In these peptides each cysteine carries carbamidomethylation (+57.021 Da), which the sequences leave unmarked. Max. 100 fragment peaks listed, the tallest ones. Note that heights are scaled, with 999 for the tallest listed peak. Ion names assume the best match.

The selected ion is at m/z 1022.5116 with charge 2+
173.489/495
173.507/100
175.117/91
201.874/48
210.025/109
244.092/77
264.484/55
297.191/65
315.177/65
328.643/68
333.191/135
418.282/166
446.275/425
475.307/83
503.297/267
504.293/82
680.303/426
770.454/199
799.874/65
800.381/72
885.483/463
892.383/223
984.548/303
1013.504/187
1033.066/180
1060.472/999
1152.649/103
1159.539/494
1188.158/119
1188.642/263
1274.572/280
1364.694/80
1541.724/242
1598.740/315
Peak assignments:
* 175.117 = y1
* 680.303 = y6
* 892.383 = y8
* 1060.472 = y10
* 1159.539 = y11
* 1274.572 = y12
* 1541.724 = y15
* 1598.740 = y16
* 799.874 = y16(2+)
* 333.191 = b3
* 446.275 = b4
* 503.297 = b5
* 770.454 = b8
* 885.483 = b9
* 984.548 = b10
* 1152.649 = b12
* 315.177 = b3-18
* 418.282 = a4
* 1013.504 = parent-18(2+)
* 800.381 = y16(2+) iso1
Assignment: KGFIGPGIDVPAPDMSTGER
Posterior probability: 90%
Mods: none; Elemental formula: C89H142N24O29S; Theoretical neutral mass: 2043.0095 Da; Precursor mass error: -0.4 ppm; Protein match: Glutamate dehydrogenase 1, mitochondrial (Glud1, P26443); Protein positions: 212-231; Neutral mass: 2043.009 Da; Stretches of unproven order: K1-F3, P6-I8, P11-A12, P13-D14, M15-E19

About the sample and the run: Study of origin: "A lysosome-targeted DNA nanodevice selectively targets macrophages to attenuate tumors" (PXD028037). This sample is of Mus musculus origin. The study asks why tumor-associated macrophages cross-present antigens poorly, linking this to hyperactive lysosomal cysteine protease activity, and tests a lysosome-targeted DNA nanodevice (E64-DNA) that inhibits these proteases in mouse tumor models. Proteomics compared whole-cell lysates of M1 and M2 bone marrow-derived macrophages and sorted M1-like and M2-like tumor-associated macrophages. Proteolysis was carried out with trypsin. Instrument: Orbitrap Fusion Lumos, HCD.